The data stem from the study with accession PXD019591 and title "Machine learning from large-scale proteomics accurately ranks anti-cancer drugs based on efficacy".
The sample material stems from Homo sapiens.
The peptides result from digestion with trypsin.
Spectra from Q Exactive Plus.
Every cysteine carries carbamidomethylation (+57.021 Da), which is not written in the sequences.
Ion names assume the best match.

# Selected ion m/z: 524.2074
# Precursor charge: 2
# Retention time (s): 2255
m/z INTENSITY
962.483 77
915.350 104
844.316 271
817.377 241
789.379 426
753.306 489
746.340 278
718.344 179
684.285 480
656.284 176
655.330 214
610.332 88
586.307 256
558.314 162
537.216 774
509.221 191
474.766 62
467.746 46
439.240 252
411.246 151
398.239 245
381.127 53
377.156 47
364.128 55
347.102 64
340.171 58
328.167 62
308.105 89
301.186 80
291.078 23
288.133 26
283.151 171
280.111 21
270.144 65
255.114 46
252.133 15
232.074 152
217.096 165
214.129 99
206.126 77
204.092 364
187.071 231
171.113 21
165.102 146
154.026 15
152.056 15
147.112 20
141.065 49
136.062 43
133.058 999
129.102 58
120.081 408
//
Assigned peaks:
* 364.128 = y(3)
* 214.129 = b(2)
* 381.127 = b(3)
* 537.216 = b(5)
* 684.285 = b(6)
* 844.316 = b(7)
* 915.350 = b(8)
* 187.071 = y(2)-NH3
* 347.102 = y(3)-NH3
* 283.151 = b(3)-H3PO4
* 340.171 = b(4)-H3PO4
* 439.240 = b(5)-H3PO4
* 586.307 = b(6)-H3PO4
* 746.340 = b(7)-H3PO4
* 817.377 = b(8)-H3PO4
* 509.221 = a(5)
* 232.074 = int(CA)
* 280.111 = int(FC-CO)
* 308.105 = int(FC)
* 120.081 = imm(F)
Candidate sequences:
* RGS(ph)GVFCAN (confidence 99%)
Mods: phosphorylation on S3
Monoisotopic mass: 1046.4005 Da
Mass error: -0.2 ppm
Share of listed intensity explained: 48%
Backbone bonds with an ion: 6 of 8
Cleavage: one end was not made by the enzyme